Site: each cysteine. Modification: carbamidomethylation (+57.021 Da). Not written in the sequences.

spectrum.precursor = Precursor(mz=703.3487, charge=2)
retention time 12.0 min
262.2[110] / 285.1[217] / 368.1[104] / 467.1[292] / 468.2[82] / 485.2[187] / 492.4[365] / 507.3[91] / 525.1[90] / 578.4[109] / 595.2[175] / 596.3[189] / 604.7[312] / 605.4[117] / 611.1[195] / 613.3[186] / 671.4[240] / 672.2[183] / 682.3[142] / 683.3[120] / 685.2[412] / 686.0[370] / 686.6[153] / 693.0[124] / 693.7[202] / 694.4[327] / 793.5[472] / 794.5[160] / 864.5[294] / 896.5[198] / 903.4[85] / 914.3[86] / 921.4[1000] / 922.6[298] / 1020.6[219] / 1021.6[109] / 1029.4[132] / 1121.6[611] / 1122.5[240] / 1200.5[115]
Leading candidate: NAVTVGASTIDDSR, confident
Formula: C56H96N18O24
Error: -1.2 ppm
Matched intensity: 71%
Backbone bonds with an ion: 10 of 13
Order not shown by the fragments: N1-A2, S8-T9, S13-R14
Matched peaks: 262.2 y2; 285.1 b3; 368.1 b4-H2O; 467.1 b5-H2O; 485.2 b5; 492.4 y4; 595.2 b7-H2O; 596.3 b7-NH3; 605.4 y5; 611.1 y12++; 613.3 b7; 682.3 b8-H2O; 694.4 p-H2O++; 793.5 y7; 794.5 y7 iso1; 864.5 y8; 896.5 b10-H2O; 903.4 y9-H2O; 914.3 b10; 921.4 y9; 922.6 y9 iso1; 1020.6 y10; 1021.6 y10 iso1; 1029.4 b11; 1121.6 y11; 1122.5 y11 iso1

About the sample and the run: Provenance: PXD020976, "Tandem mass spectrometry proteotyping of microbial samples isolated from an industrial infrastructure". Enzyme used for proteolysis: trypsin. These spectra were measured on LTQ Orbitrap. The fragment scans are low resolution (about ±0.5 m/z).